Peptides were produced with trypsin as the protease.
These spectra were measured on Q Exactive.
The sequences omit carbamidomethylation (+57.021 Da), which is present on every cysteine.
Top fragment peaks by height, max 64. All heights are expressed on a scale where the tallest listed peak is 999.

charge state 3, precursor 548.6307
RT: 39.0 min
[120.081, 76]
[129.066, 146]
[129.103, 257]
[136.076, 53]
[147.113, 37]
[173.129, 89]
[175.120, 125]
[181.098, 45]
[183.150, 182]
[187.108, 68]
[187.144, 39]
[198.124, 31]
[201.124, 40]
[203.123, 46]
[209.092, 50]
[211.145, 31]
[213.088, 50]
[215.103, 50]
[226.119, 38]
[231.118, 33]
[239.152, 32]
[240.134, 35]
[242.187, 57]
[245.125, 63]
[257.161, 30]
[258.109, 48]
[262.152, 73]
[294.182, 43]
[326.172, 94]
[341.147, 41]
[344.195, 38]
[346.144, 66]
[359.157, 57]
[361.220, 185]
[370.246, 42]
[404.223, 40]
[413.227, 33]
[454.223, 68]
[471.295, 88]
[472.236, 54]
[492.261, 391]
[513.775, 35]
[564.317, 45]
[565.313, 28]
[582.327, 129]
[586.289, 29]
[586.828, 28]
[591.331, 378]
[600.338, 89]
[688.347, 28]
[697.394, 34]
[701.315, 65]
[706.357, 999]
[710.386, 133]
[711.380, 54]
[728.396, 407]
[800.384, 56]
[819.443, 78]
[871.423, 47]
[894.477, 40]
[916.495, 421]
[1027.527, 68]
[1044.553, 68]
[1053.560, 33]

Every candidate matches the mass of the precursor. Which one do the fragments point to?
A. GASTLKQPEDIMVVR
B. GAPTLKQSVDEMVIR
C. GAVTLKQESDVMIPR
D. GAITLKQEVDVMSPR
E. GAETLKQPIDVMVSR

Best fit: E
Compare the matched b and y ions: 2 for A, 3 for B, 2 for C, 2 for D and 18 for E.

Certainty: almost certain, 99%
Assigned peaks: 129.066 = b2+ | 175.120 = y1+ | 183.150 = internal-PI-CO | 187.108 = internal-VS | 198.124 = internal-QP-CO | 203.123 = internal-VM-CO | 211.145 = internal-PI | 215.103 = internal-DV | 226.119 = internal-QP | 231.118 = internal-VM | 242.187 = internal-LK | 245.125 = y2-NH3+ | 257.161 = internal-KQ | 258.109 = b3+ | 262.152 = y2+ | 326.172 = internal-PID | 341.147 = b4-H2O+ | 344.195 = y3-NH3+ | 346.144 = internal-DVM | 359.157 = b4+ | 361.220 = y3+ | 370.246 = internal-LKQ | 404.223 = b8-H2O++ | 413.227 = b8++ | 471.295 = internal-TLKQ | 472.236 = b5+ | 492.261 = y4+ | 513.775 = y9-H2O++ | 582.327 = b6-H2O+ | 586.828 = y10++ | 591.331 = y5+ | 600.338 = b6+ | 688.347 = y6-H2O+ | 706.357 = y6+ | 710.386 = b7-H2O+ | 728.396 = b7+ | 819.443 = y7+ | 916.495 = y8+ | 1027.527 = y9-NH3+ | 1044.553 = y9+ | 1053.560 = b10+